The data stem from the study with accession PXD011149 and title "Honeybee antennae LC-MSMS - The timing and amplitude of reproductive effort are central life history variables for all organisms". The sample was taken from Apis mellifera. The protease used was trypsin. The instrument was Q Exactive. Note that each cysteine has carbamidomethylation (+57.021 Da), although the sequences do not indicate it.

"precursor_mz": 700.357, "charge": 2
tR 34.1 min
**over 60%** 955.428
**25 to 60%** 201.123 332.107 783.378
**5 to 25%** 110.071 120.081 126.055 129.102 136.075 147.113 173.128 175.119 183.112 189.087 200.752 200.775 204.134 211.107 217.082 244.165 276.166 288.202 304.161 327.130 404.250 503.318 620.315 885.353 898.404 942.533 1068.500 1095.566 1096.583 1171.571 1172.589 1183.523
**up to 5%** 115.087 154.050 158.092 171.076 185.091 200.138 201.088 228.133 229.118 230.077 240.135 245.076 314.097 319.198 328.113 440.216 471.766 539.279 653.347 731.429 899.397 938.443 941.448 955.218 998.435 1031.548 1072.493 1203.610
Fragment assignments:
y1 +K 147.113
y2 +G 204.134
y4 +SL 404.250
y5 +V 503.318
y7 +DI 731.429
y9 +PN 942.533
y9(2+) 471.766
b2 +EV 229.118
y1-H2O 129.102
b2-H2O 211.107
a2 201.123
Proposed sequence: EVGGDPNDIVSLGK
Confidence: firm
Mods: none
Molecular formula: C59H98N16O23
Explained intensity: 21%
From protein: Splicing factor 3B subunit 2 (726336, A0A7M7FZ10)
Residues: 84-97
Observed mass: 1398.699 Da
Probably co-isolated: SEDIGDYTCIAR, 2+, precursor 700.31. Ions: y1 175.119, b2 217.082, b3 332.107, y5 620.315, y6 783.378, y7 898.404, y8 955.428